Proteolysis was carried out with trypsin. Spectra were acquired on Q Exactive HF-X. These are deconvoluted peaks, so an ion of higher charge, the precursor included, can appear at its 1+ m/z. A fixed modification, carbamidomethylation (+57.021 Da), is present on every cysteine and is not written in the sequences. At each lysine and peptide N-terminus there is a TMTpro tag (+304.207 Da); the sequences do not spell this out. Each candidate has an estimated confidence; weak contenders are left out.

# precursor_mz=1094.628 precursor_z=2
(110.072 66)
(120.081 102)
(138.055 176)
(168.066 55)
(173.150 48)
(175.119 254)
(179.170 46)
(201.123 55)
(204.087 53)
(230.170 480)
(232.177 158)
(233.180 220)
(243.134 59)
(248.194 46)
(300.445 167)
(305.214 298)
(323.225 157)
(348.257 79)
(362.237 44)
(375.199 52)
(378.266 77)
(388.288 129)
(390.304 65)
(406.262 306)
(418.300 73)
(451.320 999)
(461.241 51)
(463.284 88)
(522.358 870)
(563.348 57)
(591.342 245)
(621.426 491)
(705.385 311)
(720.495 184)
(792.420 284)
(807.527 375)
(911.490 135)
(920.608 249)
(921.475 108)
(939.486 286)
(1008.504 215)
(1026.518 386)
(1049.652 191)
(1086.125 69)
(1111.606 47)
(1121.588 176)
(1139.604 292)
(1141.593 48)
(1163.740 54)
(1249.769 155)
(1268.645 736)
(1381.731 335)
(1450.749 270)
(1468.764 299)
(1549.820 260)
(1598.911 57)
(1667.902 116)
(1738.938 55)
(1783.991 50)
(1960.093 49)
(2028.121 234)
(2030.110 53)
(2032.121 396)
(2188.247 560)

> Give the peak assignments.
ion	m/z
y1+	451.320
y2+	522.358
y3+	621.426
y4+	720.495
y5+	807.527
y6+	920.608
y7+	1049.652
y9+	1249.769
b1+	406.262
b2+	463.284
b3+	591.342
b4+	705.385
b5+	792.420
b6+	939.486
b7+	1026.518
b8+	1139.604
b9+	1268.645
b10+	1381.731
b11+	1468.764
b6-H2O+	921.475
b7-H2O+	1008.504
b8-H2O+	1121.588
b11-H2O+	1450.749
b12-H2O+	1549.820
a1+	378.266
a3+	563.348
a6+	911.490
a8+	1111.606
precursor-NH3++	1086.125
precursor+	2188.247
int SL	201.123
int LE	243.134
immonium F	120.081
whole tag	305.214

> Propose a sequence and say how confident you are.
{"TGQNSFSLELSVVAK": "99%"}

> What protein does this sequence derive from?
Myopalladin (MYPN, Q86TC9), residues 1152 to 1166.

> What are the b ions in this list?
b1, b2, b3, b4, b5, b6, b7, b8, b9, b10 and b11.

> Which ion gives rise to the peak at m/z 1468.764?
m/z 1468.764 is due to b11+, that is, the first 11 residues (TGQNSFSLELS), charge 1+.

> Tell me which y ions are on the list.
y1, y2, y3, y4, y5, y6, y7 and y9.